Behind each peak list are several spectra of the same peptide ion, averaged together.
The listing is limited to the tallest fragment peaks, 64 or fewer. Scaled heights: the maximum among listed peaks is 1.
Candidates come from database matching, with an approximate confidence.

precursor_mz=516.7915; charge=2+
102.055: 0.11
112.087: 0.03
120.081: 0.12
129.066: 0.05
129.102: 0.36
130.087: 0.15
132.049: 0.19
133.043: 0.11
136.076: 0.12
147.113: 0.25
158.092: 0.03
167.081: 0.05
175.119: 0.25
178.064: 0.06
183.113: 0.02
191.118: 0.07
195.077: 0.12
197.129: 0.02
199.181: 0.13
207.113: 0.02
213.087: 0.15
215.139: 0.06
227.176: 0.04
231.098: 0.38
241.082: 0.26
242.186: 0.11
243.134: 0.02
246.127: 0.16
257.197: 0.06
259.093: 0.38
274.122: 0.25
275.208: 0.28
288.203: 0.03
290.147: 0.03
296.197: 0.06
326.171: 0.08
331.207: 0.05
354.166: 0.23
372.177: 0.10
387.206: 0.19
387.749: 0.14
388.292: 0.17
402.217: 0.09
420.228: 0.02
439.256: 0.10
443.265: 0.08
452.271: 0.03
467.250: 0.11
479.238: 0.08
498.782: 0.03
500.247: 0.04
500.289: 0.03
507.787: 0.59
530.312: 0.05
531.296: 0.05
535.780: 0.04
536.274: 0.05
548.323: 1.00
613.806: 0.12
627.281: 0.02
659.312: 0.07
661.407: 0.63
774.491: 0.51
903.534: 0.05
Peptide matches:
* EELLC(+57.02)LKK (prob. 50%)
* EELIC(+57.02)LKK (prob. 50%)
I/L variants: identical fragment masses.
Peak assignments (best match):
y4	548.323
y5	661.407
parent-H2O++	507.787
y6	774.491
b2	259.093
a2	231.098
y1-H2O	129.102
y2	275.208
b2-H2O	241.082
y1	147.113
internal LC(+57.02)	274.122
b3-H2O	354.166
internal LLC(+57.02)	387.206
y3	388.292
internal LC(+57.02)-CO	246.127
y1-NH3	130.087
y6++	387.749
internal LL-CO	199.181
b4-H2O	467.250
internal LK	242.186
a1	102.055
immonium C(cam)	133.043
b3	372.177
internal C(+57.02)LK	402.217
y7-H2O++	443.265
y2-H2O	257.197
internal EL-CO	215.139
y5++	331.207
y4-H2O	530.312
y4-NH3	531.296
y7	903.534
internal LL	227.176
internal LLC(+57.02)L	500.289
y7++	452.271
b5-H2O	627.281
internal EL	243.134

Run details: The specimen is from Homo sapiens. Fragmentation | HCD.